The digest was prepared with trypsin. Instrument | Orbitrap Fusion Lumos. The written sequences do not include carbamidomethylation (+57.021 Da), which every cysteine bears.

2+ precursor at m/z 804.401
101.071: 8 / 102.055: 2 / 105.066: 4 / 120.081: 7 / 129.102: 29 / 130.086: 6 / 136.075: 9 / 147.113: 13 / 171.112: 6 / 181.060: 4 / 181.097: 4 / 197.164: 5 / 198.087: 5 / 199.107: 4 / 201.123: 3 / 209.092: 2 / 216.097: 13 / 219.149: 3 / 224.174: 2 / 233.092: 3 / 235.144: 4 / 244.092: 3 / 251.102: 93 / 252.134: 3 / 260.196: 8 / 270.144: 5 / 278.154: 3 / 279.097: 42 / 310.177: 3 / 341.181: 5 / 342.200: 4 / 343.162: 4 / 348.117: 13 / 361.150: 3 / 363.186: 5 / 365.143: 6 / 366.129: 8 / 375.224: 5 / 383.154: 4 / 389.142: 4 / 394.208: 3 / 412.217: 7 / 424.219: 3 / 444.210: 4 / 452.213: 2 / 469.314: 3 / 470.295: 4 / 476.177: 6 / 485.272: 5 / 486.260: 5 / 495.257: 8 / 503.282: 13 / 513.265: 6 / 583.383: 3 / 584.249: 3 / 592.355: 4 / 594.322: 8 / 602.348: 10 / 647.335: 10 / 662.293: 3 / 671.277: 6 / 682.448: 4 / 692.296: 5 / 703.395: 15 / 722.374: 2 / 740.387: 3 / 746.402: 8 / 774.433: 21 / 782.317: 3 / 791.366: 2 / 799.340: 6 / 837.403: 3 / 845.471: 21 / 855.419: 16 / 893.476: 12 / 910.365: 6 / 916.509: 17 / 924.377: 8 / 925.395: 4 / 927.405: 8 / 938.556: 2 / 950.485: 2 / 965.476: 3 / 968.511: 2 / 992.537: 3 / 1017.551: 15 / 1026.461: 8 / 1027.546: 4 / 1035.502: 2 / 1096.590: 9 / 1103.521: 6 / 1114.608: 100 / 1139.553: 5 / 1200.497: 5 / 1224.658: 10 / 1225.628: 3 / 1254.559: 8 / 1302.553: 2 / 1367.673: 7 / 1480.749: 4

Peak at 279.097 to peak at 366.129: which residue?
A residue mass of 87.032, that of serine (S), matches the observed gap of 87.032.

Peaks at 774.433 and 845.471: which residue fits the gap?
Measured gap 71.038 versus residue mass 71.037: a match to alanine (A).

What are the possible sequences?
DYSQPTAAATVQDIK, probability 99%

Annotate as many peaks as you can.
1114.61,y11
251.10,a2
279.10,b2
129.10,y1-18
774.43,y7
845.47,y8
916.51,y9
1017.55,y10
703.40,y6
503.28,y4
348.12,b3-18
216.10,int SQ
147.11,y1
602.35,y5
1224.66,y12-18
1096.59,y11-18
136.08,immonium Y
366.13,b3
260.20,y2
101.07,immonium Q
412.22,int PTAAA
513.27,int PTAAAT
130.09,y1-17
171.11,int PT-28
476.18,b4-18
341.18,int PTAA
375.22,y3
198.09,int SQ-18
486.26,y4-17
270.14,int PTA
485.27,y4-18
444.21,int TVQD
199.11,int PT
343.16,int VQD
181.10,int PT-18
1225.63,y12-17
244.09,int QD
252.13,int PTA-18
201.12,int TV
Probably co-isolated: KLLDLVQQSCNYK, 2+, precursor 804.93. Ions: y2 310.18, y3 424.22, b4 470.30, b5 583.38, y4 584.25, y5 671.28, b6 682.45, y6 799.34, y8 1026.46, y9 1139.55, y12 1480.75